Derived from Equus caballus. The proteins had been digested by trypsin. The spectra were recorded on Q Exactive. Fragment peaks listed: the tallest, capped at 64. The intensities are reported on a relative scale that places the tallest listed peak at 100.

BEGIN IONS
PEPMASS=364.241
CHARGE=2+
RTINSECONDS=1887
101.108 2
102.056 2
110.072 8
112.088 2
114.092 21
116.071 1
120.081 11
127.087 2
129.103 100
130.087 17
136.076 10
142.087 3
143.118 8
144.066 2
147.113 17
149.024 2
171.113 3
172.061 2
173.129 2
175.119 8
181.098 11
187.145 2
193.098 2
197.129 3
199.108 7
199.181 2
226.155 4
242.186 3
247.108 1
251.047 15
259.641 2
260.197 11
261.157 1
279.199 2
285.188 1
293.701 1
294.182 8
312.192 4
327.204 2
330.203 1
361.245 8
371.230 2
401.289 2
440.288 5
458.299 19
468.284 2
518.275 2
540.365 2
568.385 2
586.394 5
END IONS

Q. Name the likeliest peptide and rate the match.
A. AVVPTLK
Certainty: 0.95

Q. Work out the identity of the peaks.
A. imm. K (101.108) | y1-H2O (129.103) | y1-NH3 (130.087) | a2 (143.118) | y1 (147.113) | b2 (171.113) | a3 (242.186) | y2 (260.197) | internal PTL-H2O (294.182) | internal PTL (312.192) | y3 (361.245) | y4-H2O (440.288) | y4 (458.299) | b5 (468.284)

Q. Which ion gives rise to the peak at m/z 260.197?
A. For m/z 260.197, the assignment is y2: the last 2 residues (LK), charge 1+.